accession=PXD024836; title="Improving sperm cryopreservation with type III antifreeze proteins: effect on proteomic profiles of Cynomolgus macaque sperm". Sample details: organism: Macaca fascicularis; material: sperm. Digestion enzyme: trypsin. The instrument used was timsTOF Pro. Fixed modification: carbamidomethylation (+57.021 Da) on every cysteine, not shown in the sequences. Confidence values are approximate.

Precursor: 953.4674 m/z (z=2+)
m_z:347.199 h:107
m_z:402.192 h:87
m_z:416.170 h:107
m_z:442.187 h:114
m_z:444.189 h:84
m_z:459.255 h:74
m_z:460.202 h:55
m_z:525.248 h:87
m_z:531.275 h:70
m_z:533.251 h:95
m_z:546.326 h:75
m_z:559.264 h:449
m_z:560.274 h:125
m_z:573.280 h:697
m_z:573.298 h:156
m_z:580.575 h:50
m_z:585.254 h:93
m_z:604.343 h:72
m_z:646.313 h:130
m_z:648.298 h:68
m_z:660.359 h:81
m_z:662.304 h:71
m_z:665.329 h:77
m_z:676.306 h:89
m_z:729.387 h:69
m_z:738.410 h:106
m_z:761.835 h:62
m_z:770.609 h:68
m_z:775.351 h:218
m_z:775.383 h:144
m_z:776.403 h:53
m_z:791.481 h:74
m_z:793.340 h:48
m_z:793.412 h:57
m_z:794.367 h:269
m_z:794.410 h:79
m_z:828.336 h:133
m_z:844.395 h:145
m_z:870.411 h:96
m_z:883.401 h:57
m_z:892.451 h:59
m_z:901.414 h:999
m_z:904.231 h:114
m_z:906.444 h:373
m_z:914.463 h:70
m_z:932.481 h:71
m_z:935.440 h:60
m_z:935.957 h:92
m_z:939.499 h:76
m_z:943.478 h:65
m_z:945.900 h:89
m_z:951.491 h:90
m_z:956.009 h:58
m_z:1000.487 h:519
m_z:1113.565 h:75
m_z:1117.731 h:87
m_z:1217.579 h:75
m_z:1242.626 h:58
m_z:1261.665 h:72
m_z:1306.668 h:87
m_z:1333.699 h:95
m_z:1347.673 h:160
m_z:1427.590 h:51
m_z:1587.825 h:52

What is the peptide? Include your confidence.
[+42.0106]-ATSTGVSFLVGDGVPEAEK
Estimated probability: 99%
Runners-up: n/a

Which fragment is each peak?
901.414 → y(9)
573.280 → y(5)
1000.487 → y(10)
559.264 → b(6)
906.444 → b(9)
775.351 → b(8)-H2O
1347.673 → y(13)
844.395 → y(8)
646.313 → b(7)
442.187 → b(5)-H2O
347.199 → y(3)
794.410 → y(16)-NH3++
665.329 → y(13)-H2O++
1113.565 → y(11)
531.275 → a(6)
729.387 → y(7)
1242.626 → y(12)-H2O
883.401 → y(9)-H2O
460.202 → b(5)